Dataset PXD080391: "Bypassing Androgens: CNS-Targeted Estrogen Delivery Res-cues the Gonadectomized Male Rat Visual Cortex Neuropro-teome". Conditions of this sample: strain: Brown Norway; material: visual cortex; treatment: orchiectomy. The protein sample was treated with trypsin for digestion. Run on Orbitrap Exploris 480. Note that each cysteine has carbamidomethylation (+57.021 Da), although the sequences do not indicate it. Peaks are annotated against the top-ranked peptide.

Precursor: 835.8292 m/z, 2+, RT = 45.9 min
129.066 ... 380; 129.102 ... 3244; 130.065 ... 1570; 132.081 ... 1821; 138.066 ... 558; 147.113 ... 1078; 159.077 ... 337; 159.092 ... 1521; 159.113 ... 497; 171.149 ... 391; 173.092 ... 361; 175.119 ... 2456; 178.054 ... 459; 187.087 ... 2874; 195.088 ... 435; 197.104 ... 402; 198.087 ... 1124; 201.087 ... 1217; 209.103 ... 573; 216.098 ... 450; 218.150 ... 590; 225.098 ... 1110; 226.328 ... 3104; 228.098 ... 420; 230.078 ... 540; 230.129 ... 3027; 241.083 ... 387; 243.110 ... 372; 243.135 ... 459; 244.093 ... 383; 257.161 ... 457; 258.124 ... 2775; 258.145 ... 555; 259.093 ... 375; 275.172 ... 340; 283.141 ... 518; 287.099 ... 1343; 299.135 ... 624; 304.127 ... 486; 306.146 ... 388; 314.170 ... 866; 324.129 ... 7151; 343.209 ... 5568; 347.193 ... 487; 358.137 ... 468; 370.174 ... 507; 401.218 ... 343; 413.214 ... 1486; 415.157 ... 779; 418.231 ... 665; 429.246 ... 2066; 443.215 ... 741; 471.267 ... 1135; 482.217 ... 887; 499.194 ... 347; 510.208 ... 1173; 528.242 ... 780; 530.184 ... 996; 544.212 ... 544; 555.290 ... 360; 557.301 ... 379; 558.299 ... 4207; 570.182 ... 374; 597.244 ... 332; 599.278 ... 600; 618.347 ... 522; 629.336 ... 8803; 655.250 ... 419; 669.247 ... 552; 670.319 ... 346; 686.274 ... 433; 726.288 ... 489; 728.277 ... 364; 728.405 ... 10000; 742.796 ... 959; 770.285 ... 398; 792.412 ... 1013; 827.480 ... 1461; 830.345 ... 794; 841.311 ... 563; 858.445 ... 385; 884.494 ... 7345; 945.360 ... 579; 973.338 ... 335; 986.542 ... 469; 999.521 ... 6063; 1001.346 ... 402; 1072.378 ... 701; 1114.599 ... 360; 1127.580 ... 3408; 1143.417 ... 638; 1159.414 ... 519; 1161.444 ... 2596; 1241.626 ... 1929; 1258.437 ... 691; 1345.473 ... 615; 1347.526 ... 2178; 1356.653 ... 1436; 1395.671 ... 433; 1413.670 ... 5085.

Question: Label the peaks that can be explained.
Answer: 159.077 is a2+ | 159.092 is Imm-W | 324.129 is b3+ | 413.214 is y4+ | 482.217 is a4+ | 510.208 is b4+ | 528.242 is y5+ | 597.244 is b5+ | 599.278 is y6+ | 670.319 is y7+ | 726.288 is b6+ | 742.796 is y13++ | 770.285 is b14++ | 830.345 is y8+ | 841.311 is b7+ | 945.360 is y9+ | 1001.346 is b8+ | 1072.378 is b9+ | 1143.417 is b10+ | 1161.444 is y11+ | 1258.437 is b11+ | 1345.473 is b12+ | 1347.526 is y12+

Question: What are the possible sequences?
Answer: DAHWSEDCAADSHGL (secure, 99%)

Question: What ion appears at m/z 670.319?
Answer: At m/z 670.319 the ion is y7+, which denotes the last 7 residues (AADSHGL), charge 1+.

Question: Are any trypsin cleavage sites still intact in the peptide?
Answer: None.